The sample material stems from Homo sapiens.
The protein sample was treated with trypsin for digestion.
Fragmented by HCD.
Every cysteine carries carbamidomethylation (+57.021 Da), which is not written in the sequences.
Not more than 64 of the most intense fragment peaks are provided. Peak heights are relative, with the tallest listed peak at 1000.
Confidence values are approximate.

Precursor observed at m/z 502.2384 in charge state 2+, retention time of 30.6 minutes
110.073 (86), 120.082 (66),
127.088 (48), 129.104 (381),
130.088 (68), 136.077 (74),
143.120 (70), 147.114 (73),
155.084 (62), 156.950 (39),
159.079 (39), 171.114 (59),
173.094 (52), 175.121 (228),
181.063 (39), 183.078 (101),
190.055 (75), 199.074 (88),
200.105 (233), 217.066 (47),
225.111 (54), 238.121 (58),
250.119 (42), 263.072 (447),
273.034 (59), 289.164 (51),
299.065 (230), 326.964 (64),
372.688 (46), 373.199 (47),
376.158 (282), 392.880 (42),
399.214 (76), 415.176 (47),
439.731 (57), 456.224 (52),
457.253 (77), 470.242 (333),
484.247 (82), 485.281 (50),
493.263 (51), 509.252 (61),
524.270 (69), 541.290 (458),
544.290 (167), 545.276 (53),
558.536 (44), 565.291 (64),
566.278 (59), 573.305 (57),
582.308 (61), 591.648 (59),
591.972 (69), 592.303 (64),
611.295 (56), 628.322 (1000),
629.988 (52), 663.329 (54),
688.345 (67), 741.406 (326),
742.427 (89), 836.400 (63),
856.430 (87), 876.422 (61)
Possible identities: {"M[Oxidation]DLSAASHR": 0.99}
Modified residues: oxidation on M1
Source protein: Aldo-keto reductase family 1 member D1 (AKR1D1, P51857)
Position in protein: 1-9
Residues whose order the peaks leave open: S7-H8
Marked peaks:
- Imm-H, 110.073
- internal SA, 159.079
- y(1), 175.121
- b(2)-CH4SO, 199.074
- b(2), 263.072
- b(3), 376.158
- y(3), 399.214
- precursor-CH4SO++, 470.242
- y(5), 541.290
- y(6)-NH3, 611.295
- y(6), 628.322
- y(7), 741.406
- y(8), 856.430